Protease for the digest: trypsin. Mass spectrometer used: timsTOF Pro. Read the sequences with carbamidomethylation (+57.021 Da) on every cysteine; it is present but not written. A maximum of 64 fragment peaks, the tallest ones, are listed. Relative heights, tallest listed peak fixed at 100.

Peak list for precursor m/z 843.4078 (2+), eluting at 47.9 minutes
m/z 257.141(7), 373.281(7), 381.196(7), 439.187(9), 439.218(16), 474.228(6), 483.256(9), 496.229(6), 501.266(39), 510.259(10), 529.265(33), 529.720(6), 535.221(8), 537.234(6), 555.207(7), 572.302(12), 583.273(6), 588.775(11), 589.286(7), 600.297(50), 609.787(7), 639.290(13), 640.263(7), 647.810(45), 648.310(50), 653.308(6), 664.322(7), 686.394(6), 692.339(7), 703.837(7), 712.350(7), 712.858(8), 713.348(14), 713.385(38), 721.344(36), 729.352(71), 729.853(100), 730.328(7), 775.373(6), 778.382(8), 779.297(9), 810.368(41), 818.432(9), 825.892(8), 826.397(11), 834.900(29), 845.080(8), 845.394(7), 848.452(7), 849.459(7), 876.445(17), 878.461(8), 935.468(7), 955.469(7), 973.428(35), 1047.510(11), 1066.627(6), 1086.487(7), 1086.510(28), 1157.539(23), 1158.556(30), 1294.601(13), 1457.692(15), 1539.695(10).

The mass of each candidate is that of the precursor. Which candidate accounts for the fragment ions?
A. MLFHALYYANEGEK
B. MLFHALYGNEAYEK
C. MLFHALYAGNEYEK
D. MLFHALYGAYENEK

B
For the b and y ions, the match counts are 12 for A, 17 for B, 13 for C and 12 for D.

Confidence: 0.99
Assigned peaks: 439.218 = y3, 501.266 = a4, 510.259 = y4, 529.265 = b4, 572.302 = a5, 588.775 = b10++, 600.297 = b5, 639.290 = y5, 647.810 = y11++, 648.310 = y11++ M+1, 712.350 = y12-H2O++, 712.858 = y12-H2O++ M+1, 713.385 = b6, 721.344 = y12++, 810.368 = y7, 834.900 = parent-NH3++, 848.452 = a7, 849.459 = a7 M+1, 876.445 = b7, 973.428 = y8, 1047.510 = b9, 1086.510 = y9, 1157.539 = y10, 1158.556 = b10-H2O, 1294.601 = y11, 1539.695 = b13
Apparently also in the isolation window: NIPEEFHNDSELLK (2+, m/z 842.92): 373.281 = y3, 583.273 = b5, 818.432 = y7, 1457.692 = y12